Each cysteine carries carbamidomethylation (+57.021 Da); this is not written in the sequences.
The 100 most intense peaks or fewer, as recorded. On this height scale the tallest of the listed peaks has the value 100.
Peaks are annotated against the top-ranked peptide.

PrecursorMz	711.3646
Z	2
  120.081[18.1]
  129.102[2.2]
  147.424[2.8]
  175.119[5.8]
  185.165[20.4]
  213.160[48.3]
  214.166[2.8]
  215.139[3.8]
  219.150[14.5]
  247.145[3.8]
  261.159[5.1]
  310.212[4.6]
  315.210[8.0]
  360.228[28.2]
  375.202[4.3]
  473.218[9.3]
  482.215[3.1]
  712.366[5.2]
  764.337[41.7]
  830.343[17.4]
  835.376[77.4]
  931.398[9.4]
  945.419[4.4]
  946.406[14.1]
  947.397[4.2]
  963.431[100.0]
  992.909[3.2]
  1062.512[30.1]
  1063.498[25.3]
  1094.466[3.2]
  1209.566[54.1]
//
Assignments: imm F = 120.081, y1 = 175.119, a2 = 185.165, b2 = 213.160, b2 isotope = 214.166, internal FV-CO = 219.150, internal FV = 247.145, internal LF = 261.159, b3 = 360.228, internal FVQ = 375.202, y8-H2O^2+ = 473.218, y8^2+ = 482.215, y6 = 764.337, y7 = 835.376, y8-H2O = 945.419, y8-NH3 = 946.406, y8 = 963.431, y9 = 1062.512, y10 = 1209.566
Candidates, best first:
1. VLFVQASNCVER (0.99)
Calculated monoisotopic mass: 1420.7133 Da; Bond coverage: 6 of 11; Protein: GTPase-activating protein (LOC113492784, A0A7E5VDD8); Residues: 798-809; Species: Trichoplusia ni; Measured neutral mass: 1420.715 Da; Order not shown by the fragments: V1-L2, S7-E11

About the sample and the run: Species in the dataset: Spodoptera frugiperda and Trichoplusia ni. Sample conditions: strain: High Five; material: cells; extract: tryptic peptides, high pH reversed-phase prefractionated; method: MaxQuant Andromeda peak list, HCD FTMS. Proteolysis: trypsin. Fragments with a clear isotope pattern were recalculated as singly charged ions.